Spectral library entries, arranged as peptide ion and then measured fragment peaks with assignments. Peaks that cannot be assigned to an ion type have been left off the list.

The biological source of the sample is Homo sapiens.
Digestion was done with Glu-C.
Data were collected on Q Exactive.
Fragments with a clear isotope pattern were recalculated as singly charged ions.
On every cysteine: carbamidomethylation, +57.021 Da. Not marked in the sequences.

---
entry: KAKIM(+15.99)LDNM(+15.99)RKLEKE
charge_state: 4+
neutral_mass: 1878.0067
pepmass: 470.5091
moz: [130.050, 148.060, 200.139, 276.155, 999.554, 1063.554, 1114.583, 1227.661, 1291.662, 1374.704, 1487.787, 1539.864, 1551.785, 1615.878, 1686.918, 1750.916]
relInt: [34, 100, 35, 36, 22, 23, 30, 45, 29, 41, 54, 50, 20, 31, 99, 68]
assignment: ["y1-H2O", "y1", "b2", "y2", "y8-CH4SO", "y8", "y9-CH4SO", "y10-CH4SO", "y10", "y11-CH4SO", "y12-CH4SO", "b13-CH4SO", "y12", "y13-CH4SO", "y14-CH4SO", "y14"]
Confidence: 0.99

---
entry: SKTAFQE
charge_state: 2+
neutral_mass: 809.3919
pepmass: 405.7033
moz: [60.045, 74.061, 84.045, 84.081, 101.071, 102.055, 120.081, 130.050, 148.060, 198.124, 216.134, 258.107, 259.092, 276.117, 317.179, 320.159, 388.218, 507.291, 517.276, 535.287]
relInt: [12, 6, 100, 65, 36, 43, 81, 40, 86, 5, 23, 19, 35, 6, 6, 5, 10, 21, 5, 13]
assignment: ["a1", "immonium T", "immonium E-H2O", "immonium K-NH3", "immonium Q", "immonium E", "immonium F", "y1-H2O", "y1", "b2-H2O", "b2", "y2-H2O", "y2-NH3", "y2", "b3", "internal TAF", "b4", "a5", "b5-H2O", "b5"]
Confidence: 0.99